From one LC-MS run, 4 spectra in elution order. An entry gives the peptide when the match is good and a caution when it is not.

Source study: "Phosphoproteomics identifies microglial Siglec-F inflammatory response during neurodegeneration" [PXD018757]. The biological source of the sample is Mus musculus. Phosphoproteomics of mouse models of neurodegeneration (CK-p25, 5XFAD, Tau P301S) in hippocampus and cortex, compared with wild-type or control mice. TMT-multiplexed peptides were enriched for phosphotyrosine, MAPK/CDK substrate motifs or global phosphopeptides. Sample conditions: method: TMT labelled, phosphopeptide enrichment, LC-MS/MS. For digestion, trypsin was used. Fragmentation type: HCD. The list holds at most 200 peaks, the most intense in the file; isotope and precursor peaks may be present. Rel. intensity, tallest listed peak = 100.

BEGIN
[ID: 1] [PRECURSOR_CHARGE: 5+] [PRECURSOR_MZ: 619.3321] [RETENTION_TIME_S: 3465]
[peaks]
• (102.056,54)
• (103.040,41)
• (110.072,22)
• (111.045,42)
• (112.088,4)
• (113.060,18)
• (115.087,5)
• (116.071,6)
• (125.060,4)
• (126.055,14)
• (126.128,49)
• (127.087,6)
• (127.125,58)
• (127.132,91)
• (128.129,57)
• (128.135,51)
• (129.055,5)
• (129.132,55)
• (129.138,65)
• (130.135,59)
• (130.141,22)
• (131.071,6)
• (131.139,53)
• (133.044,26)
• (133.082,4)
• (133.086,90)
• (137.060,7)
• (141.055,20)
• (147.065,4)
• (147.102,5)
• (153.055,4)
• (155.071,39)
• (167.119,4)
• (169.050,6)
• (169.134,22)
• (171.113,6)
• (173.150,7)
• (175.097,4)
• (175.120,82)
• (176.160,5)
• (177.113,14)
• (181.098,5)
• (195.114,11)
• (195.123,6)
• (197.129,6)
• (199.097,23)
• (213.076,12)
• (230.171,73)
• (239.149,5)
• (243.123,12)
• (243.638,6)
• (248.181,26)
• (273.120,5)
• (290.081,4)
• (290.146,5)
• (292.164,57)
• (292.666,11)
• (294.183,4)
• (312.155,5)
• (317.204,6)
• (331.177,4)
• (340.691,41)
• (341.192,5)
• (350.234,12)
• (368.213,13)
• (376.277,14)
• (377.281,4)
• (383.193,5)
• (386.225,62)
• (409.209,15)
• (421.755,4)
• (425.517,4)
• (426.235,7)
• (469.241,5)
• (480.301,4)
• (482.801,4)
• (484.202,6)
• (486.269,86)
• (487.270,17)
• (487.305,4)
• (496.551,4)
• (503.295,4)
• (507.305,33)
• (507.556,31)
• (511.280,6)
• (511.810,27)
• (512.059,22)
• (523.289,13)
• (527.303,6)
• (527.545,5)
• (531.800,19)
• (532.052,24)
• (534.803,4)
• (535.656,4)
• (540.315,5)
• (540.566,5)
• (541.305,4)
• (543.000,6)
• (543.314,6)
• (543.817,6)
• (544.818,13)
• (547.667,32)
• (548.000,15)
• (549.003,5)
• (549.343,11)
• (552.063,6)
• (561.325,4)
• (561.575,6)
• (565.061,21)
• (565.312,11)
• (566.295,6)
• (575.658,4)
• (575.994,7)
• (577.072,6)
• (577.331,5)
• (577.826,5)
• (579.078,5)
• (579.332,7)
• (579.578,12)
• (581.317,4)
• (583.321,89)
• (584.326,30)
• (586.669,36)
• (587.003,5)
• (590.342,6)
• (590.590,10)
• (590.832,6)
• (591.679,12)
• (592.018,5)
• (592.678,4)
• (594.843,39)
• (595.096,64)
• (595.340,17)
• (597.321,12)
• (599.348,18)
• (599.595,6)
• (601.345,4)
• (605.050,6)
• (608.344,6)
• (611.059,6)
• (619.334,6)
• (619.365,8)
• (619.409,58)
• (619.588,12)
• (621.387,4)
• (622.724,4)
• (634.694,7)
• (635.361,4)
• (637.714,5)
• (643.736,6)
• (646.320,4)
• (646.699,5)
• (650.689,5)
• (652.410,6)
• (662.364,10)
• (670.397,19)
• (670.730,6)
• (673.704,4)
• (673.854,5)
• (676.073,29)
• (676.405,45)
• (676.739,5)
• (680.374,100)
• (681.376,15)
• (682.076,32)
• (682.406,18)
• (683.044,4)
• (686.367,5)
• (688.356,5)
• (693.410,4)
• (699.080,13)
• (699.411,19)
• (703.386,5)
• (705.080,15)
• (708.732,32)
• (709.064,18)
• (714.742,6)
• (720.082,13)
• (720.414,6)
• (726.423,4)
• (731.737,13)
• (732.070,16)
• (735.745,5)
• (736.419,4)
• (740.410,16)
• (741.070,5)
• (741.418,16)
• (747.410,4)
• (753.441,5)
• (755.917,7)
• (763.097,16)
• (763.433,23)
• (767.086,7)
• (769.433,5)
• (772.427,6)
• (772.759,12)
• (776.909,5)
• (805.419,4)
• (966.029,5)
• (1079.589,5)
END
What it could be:
1) (+229.16)-SS(+79.97)PK(+229.16)TPPRRPVPVADC(+57.02)EPPPVDR	probable
Mods: a TMT 6/10/11-plex tag on the N-terminus, phosphorylation on S2, a TMT 6/10/11-plex tag on K4 and carbamidomethylation on C16 | Mass error: +6.4 ppm | Cleavages seen: 9 of 22 | Protein: GRB2-associated-binding protein 1 (Gab1, Q9QYY0)
Fragment assignments:
680.374 y6
127.132 reporter
583.321 y5
486.269 y4
175.120 y1
230.171 cleaved tag
129.138 reporter
386.225 b2-H3PO4
130.135 reporter
127.125 reporter
128.129 reporter
292.164 y5^2
129.132 reporter
102.056 imm. E
131.139 reporter
128.135 reporter
126.128 reporter
340.691 y6^2
708.732 b15^3
584.326 y5+i
133.044 imm. C(cam)
130.141 reporter
709.064 b15^3+i
487.270 y4+i
681.376 y6+i
409.209 internal PPVD
195.114 y3^2
565.312 y5-H2O
292.666 y5^2+i
662.364 y6-H2O
566.295 y5-NH3
511.280 b5-H2O^2
484.202 b2
243.638 y4^2
317.204 b1
619.334 p^5
383.193 internal PVAD
290.146 y2
273.120 y2-NH3
469.241 y4-NH3
312.155 internal PVD
341.192 y6^2+i
112.088 imm. R-NH3
294.183 internal PVP

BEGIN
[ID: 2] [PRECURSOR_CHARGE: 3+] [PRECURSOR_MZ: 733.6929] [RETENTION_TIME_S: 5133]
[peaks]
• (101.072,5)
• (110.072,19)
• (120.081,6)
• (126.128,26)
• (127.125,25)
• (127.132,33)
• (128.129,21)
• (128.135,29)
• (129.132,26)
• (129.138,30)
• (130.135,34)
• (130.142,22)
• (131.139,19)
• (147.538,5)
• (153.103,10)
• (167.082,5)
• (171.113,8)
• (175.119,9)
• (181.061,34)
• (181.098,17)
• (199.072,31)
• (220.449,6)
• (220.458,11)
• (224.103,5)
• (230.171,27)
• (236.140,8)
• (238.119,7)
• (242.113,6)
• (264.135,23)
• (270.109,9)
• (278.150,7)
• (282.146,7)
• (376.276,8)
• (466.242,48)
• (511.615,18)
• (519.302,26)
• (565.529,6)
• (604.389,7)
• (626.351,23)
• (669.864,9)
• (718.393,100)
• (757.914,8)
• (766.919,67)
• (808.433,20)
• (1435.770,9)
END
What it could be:
1) (+42.01)-SSAPTT(+79.97)PPSVDK(+229.16)VDGFSR	favoured
2) (+42.01)-SS(+79.97)APTTPPSVDK(+229.16)VDGFSR	outside chance
3) (+42.01)-S(+79.97)SAPTTPPSVDK(+229.16)VDGFSR	outside chance
These differ only in where the modification sits.
Protein: Serine/threonine-protein phosphatase 2A 56 kDa regulatory subunit epsilon isoform (Ppp2r5e, Q61151)
Fragment assignments for the first candidate:
718.393 y11^2
766.919 y12^2
466.242 y4
130.135 reporter
127.132 reporter
199.072 b2-H2O
129.138 reporter
128.135 reporter
230.171 cleaved tag
519.302 y7^2
126.128 reporter
129.132 reporter
127.125 reporter
626.351 y9^2
264.135 internal PPS-H2O
130.142 reporter
128.129 reporter
808.433 y13-H3PO4^2
131.139 reporter
175.119 y1
669.864 y10^2
1435.770 y11
270.109 b3-H2O
757.914 y12-H2O^2
282.146 internal PPS
120.081 imm. F

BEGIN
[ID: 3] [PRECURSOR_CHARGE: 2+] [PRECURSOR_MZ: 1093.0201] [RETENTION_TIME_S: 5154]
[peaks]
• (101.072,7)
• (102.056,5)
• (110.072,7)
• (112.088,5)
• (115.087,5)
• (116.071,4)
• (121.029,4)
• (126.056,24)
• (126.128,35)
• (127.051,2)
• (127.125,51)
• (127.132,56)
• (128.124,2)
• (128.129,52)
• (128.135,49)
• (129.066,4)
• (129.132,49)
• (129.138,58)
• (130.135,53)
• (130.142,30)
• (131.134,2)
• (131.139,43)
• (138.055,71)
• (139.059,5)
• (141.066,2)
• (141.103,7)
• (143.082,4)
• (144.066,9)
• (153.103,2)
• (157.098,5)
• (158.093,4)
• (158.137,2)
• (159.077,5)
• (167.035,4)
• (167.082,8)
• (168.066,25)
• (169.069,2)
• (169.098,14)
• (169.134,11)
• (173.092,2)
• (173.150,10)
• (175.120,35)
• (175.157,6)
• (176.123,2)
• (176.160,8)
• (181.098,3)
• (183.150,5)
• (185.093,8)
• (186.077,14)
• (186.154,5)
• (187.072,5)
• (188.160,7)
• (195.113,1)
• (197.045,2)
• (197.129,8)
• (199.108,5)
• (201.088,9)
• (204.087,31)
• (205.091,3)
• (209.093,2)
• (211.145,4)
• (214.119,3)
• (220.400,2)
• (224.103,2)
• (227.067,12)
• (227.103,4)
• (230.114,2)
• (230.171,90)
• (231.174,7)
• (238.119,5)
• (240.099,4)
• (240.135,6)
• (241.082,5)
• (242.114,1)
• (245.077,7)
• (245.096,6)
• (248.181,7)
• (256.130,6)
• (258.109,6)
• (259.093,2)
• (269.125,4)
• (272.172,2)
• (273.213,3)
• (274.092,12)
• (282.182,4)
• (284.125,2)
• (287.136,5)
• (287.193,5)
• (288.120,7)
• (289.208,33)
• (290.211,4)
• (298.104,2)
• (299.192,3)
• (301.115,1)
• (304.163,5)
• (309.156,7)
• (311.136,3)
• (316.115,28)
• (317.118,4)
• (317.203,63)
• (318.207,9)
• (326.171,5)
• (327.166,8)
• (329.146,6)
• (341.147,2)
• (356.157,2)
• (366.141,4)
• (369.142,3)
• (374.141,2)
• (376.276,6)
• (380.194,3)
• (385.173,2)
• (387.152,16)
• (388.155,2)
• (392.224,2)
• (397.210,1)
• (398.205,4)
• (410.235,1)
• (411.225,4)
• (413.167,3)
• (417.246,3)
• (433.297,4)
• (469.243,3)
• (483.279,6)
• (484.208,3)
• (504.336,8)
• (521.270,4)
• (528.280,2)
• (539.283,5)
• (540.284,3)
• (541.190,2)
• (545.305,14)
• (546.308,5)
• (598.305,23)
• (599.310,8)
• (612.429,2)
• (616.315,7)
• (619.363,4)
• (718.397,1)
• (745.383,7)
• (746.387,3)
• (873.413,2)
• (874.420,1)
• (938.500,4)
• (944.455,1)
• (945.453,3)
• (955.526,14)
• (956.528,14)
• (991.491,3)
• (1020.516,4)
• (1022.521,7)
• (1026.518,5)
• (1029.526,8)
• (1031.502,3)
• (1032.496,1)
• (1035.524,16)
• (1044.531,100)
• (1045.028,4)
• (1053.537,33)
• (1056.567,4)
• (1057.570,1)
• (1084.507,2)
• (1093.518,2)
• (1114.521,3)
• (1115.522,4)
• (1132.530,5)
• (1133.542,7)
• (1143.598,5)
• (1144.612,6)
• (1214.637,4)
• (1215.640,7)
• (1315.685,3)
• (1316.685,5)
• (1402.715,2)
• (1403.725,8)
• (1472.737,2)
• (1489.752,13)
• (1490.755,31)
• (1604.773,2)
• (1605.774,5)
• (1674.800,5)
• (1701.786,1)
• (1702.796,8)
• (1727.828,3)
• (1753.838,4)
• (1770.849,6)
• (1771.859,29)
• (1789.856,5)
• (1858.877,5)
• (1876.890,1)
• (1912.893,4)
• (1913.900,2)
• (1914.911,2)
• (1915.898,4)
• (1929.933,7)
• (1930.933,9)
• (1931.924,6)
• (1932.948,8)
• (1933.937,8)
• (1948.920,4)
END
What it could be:
1) (+229.16)-SPS(+79.97)DSSTASTPIAEQIER	favoured
2) (+229.16)-SPSDS(+79.97)STASTPIAEQIER	outside chance
These differ only in where the modification sits.
Protein: Drebrin (Dbn1, Q9QXS6)
Fragment assignments for the first candidate:
230.171 cleaved tag
317.203 b1
129.138 reporter
127.132 reporter
130.135 reporter
128.129 reporter
127.125 reporter
129.132 reporter
128.135 reporter
131.139 reporter
126.128 reporter
175.120 y1
289.208 a1
130.142 reporter
598.305 b4-H3PO4
955.526 y8
545.305 y4
956.528 y8+i
1489.752 y14
318.207 b1+i
599.310 b4-H3PO4+i
1133.542 b10-H3PO4+i
745.383 y6
101.072 imm. Q
231.174 cleaved tag+i
329.146 internal AEQ
1770.849 y17-H3PO4
483.279 b3-H3PO4
1143.598 y10
112.088 imm. R-NH3
287.136 y2-NH3
1132.530 b10-H3PO4
1316.685 y12+i
102.056 imm. E
539.283 internal PIAEQ
304.163 y2
546.308 y4+i
411.225 internal PIAE
158.093 y1-NH3
282.182 internal PIA
938.500 y8-NH3
1214.637 y11
290.211 a1+i
1056.567 y9
746.387 y6+i
1315.685 y12
311.136 internal AEQ-H2O
417.246 y3
540.284 internal PIAEQ+i
1472.737 y14-NH3
176.123 y1+i
131.134 reporter
1604.773 y15
128.124 reporter
528.280 y4-NH3
1084.507 p-NH3^2
873.413 b7-H3PO4
1402.715 y13
1057.570 y9+i
944.455 b8-H3PO4
874.420 b7-H3PO4+i

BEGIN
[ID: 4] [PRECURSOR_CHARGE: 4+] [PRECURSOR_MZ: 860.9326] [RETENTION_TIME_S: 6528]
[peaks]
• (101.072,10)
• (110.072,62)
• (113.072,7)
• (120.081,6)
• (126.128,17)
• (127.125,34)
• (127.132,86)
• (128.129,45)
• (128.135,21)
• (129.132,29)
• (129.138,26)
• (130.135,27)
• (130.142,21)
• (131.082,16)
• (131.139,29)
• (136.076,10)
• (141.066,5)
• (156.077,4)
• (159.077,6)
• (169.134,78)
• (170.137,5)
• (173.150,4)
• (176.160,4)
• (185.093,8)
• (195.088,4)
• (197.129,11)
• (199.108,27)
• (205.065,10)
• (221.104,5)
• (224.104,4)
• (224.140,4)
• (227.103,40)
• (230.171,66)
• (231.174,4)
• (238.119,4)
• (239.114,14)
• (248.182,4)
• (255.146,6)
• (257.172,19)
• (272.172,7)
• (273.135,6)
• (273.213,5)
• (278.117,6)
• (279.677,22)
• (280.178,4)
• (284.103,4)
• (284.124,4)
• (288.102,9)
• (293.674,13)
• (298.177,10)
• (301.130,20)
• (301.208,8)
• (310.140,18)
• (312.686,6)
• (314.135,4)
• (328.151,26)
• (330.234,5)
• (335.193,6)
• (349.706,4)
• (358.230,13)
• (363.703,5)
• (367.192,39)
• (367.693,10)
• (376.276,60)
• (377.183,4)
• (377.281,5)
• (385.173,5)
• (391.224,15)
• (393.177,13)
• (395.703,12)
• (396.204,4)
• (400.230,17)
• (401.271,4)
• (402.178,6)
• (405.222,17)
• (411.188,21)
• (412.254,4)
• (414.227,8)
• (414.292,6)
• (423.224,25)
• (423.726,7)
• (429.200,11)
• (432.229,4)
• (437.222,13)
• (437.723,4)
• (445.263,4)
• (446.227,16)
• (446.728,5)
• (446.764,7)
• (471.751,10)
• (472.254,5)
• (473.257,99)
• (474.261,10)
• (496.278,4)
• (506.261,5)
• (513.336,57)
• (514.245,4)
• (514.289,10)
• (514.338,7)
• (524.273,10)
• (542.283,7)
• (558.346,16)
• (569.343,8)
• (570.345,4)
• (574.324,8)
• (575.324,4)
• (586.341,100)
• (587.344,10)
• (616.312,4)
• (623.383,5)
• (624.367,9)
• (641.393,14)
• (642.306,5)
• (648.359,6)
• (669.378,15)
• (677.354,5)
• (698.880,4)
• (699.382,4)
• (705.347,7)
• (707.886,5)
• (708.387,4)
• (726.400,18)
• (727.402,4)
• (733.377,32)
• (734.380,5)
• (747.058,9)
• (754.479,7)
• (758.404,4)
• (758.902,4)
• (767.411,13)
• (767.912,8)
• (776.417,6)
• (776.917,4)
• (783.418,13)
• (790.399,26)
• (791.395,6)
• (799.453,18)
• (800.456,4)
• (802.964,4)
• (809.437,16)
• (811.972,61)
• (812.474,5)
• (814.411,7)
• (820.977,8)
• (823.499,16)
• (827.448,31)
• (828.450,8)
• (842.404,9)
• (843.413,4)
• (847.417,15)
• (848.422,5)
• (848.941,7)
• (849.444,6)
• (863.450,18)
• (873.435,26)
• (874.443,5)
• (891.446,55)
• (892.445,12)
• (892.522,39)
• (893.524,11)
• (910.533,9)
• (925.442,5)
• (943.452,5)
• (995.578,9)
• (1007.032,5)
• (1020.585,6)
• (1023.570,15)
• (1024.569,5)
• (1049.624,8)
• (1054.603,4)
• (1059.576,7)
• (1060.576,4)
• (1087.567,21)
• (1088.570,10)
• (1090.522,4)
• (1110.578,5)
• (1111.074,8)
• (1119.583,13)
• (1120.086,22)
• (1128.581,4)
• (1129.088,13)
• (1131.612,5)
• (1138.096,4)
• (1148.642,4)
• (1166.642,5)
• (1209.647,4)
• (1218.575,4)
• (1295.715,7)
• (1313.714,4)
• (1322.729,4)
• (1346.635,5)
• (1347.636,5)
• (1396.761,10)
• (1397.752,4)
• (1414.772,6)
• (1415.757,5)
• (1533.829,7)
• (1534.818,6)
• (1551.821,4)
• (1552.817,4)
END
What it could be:
1) (+229.16)-QDIM(+15.99)GTPVPETTLYHTFQQSS(+79.97)LQHK(+229.16)	probable
2) (+229.16)-QDIM(+15.99)GTPVPETTLYHTFQQS(+79.97)SLQHK(+229.16)	outside chance
These differ only in where the modification sits.
Mods: a TMT 6/10/11-plex tag on the N-terminus, oxidation on M4, phosphorylation on S21 and a TMT 6/10/11-plex tag on K25 | Mass error: +3.6 ppm | Cleavages seen: 11 of 24 | Protein: Connector enhancer of kinase suppressor of ras 2 (Cnksr2, Q80YA9)
Fragment assignments for the first candidate:
586.341 b3
473.257 b2
127.132 reporter
230.171 cleaved tag
110.072 imm. H
376.276 y1
513.336 y2
891.446 b6
128.129 reporter
127.125 reporter
733.377 b4
827.448 b6-CH4SO
131.139 reporter
129.132 reporter
130.135 reporter
129.138 reporter
328.151 internal PET
873.435 b6-H2O
790.399 b5
423.224 internal PVPE
1087.567 b8
128.135 reporter
130.142 reporter
257.172 y2^2
863.450 a6
726.400 b5-CH4SO
310.140 internal PET-H2O
126.128 reporter
823.499 y5-H3PO4
558.346 a3
1023.570 b8-CH4SO
669.378 b4-CH4SO
641.393 y3
358.230 b1
892.445 b6+i
429.200 internal PETT
1088.570 b8+i
136.076 imm. Y
101.072 imm. Q
587.344 b3+i
474.261 b2+i
298.177 internal TPV
524.273 internal PVPET
624.367 y3-NH3
910.533 y6-H3PO4
828.450 b6-CH4SO+i
514.338 y2+i
754.479 y4
1059.576 a8
542.283 internal PETTL
705.347 internal PETTLY
776.417 y11-H3PO4^2
312.686 y3-NH3^2
402.178 internal YHT
1414.772 y10-H3PO4
120.081 imm. F
874.443 b6-H2O+i
377.281 y1+i
734.380 b4+i
1166.642 y8-H3PO4
330.234 a1
707.886 y10-H3PO4^2
1024.569 b8-CH4SO+i
623.383 y3-H2O
1552.817 y11-H3PO4+i
1551.821 y11-H3PO4
231.174 cleaved tag+i
1128.581 y17-H3PO4^2
708.387 y10-H3PO4^2+i
776.917 y11-H3PO4^2+i
1313.714 y9-H3PO4
445.263 a2
514.245 internal HTFQ
377.183 internal TFQ
727.402 b5-CH4SO+i
412.254 y5-H3PO4^2
1060.576 a8+i